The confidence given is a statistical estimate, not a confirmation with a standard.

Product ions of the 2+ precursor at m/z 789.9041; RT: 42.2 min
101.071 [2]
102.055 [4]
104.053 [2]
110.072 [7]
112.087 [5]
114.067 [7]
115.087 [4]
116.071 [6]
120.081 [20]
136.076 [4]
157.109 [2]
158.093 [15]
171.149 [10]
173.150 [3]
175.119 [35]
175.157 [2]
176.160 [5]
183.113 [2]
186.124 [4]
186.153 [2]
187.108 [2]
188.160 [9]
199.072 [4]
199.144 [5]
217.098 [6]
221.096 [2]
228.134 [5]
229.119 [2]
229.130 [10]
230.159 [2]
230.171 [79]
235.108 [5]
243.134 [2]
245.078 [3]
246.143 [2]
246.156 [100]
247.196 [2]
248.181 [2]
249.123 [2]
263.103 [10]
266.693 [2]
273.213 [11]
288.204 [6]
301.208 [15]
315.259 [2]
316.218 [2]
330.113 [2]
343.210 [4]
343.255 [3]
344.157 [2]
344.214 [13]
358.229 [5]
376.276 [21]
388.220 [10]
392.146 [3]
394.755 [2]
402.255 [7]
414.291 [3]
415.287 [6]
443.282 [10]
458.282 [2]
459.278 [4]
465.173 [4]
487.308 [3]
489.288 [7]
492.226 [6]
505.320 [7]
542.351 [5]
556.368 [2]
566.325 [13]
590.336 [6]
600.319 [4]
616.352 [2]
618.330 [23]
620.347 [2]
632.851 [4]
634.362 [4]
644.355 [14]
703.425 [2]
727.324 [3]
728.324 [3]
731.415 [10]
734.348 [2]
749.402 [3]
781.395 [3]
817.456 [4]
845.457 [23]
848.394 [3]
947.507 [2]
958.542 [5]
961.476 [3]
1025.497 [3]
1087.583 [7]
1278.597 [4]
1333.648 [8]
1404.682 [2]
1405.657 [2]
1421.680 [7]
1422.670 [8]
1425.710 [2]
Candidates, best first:
  (tmt)-ATSELNLEMDAR | confident
PTMs: a TMT 6/10/11-plex tag on the N-terminus
Monoisotopic mass: 1577.7922 Da
Precursor mass error: +0.9 ppm
Cleavages seen: 10 of 11
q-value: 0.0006
Taxon: Mus musculus
Neutral mass: 1577.794 Da
Order not fixed by the main ion series: M9-D10
Fragment annotation: {"y1 +R": 175.119, "y2 +A": 246.156, "y4 +MD": 492.226, "y6 +LE": 734.348, "y7 +N": 848.394, "y8 +L": 961.476, "y11 +TSE": 1278.597, "b1 +(tmt)-A": 301.208, "b2 +T": 402.255, "b3 +S": 489.288, "b4 +E": 618.330, "b5 +L": 731.415, "b6 +N": 845.457, "b7 +L": 958.542, "b8 +E": 1087.583, "b10 +MD": 1333.648, "b11 +A": 1404.682, "y1-H2O": 157.109, "y1-NH3": 158.093, "y2-NH3": 229.130, "y3-NH3": 344.157, "b4-H2O": 600.319, "a1": 273.213, "a4": 590.336, "a5": 703.425, "precursor-NH3 2+": 781.395, "int LN": 228.134, "int EL": 243.134, "imm E": 102.055, "imm M": 104.053, "imm R-NH3": 112.087, "intact tag": 230.171}

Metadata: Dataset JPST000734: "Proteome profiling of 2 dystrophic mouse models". Species sampled: Mus musculus. The proteins had been digested by trypsin. Spectra were acquired by HCD fragmentation; the instrument was Q Exactive.